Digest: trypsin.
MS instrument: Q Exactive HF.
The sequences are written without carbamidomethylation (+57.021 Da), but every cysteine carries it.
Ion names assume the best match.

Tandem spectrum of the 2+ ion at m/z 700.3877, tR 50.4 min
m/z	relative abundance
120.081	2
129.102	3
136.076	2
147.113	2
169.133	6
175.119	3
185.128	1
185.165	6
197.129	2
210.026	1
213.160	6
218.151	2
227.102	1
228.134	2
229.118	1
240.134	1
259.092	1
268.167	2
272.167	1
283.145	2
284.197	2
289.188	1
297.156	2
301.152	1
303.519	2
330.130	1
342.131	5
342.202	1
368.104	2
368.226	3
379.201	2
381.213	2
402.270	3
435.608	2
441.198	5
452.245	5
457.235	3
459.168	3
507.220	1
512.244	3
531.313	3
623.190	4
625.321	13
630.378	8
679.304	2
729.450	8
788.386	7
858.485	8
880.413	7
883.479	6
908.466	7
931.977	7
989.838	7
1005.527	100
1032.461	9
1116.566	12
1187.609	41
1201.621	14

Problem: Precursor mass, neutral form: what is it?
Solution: Applying (m/z − 1.00728) × 2 yields 1398.761 Da.

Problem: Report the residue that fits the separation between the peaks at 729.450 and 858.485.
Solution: Observed 129.035, residue mass 129.043, matched to glutamate (E).

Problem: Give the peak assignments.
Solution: 147.113 is y1+ +K, 218.151 is y2+ +A, 289.188 is y3+ +A, 402.270 is y4+ +L, 531.313 is y5+ +E, 630.378 is y6+ +V, 729.450 is y7+ +V, 858.485 is y8+ +E, 1116.566 is y10+ +EE, 1187.609 is y11+ +A, 213.160 is b2+ +VL, 284.197 is b3+ +A, 129.102 is y1-H2O+, 185.165 is a2+, 330.130 is int(AEE), 342.202 is int(VEL)

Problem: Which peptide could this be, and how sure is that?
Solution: VLAEEEVVELAAK (99%)
Likely co-fragmented peptide: AGAPVPEDVLAYAK, charge 2, m/z 700.87; its peaks: 297.156 is b4+, 381.213 is y3+, 908.466 is y8+, 1005.527 is y9+